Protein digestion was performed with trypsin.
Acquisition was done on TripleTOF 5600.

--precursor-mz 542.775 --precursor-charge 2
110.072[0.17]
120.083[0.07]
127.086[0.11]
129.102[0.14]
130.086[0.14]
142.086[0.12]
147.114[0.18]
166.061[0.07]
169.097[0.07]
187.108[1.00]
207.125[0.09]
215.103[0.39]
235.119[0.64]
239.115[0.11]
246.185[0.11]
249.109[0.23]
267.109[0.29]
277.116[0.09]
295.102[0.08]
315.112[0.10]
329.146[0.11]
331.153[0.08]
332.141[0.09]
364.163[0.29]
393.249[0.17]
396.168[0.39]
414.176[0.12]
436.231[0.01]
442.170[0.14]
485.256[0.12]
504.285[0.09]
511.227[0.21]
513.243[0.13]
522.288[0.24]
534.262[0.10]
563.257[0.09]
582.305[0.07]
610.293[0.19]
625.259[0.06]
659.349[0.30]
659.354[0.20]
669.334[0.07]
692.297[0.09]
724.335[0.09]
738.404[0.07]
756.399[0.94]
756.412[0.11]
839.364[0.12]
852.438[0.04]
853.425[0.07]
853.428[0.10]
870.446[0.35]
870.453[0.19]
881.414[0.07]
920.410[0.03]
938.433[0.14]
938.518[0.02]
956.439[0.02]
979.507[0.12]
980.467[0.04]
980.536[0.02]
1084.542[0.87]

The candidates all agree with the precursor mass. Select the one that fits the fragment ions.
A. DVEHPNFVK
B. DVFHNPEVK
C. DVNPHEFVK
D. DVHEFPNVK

C: DVNPHEFVK.

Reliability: 99%
Identified fragments: a2 (187.108), y6 (756.399), p (1084.542), internal-PH (235.119), b2 (215.103), internal-HEF-H2O (396.168), y7 (870.446), y5 (659.349), internal-HE (267.109), internal-PHE (364.163), y4 (522.288), internal-PHEF (511.227), internal-PHEFV (610.293), y1 (147.114), y3 (393.249), imm(H) (110.072), b8 (938.433), y1-NH3 (130.086), y1-H2O (129.102), internal-HEFV (513.243), y8^2 (485.256), internal-HEF (414.176), b7 (839.364), b3 (329.146), internal-HE-CO (239.115), y2 (246.185), p-NH3^2 (534.262), b6 (692.297), y4-H2O (504.285), internal-EF (277.116), b5 (563.257), internal-PH-CO (207.125), imm(F) (120.083), y6-H2O (738.404), y7-NH3 (853.425), y7-H2O (852.438), b8-H2O (920.410)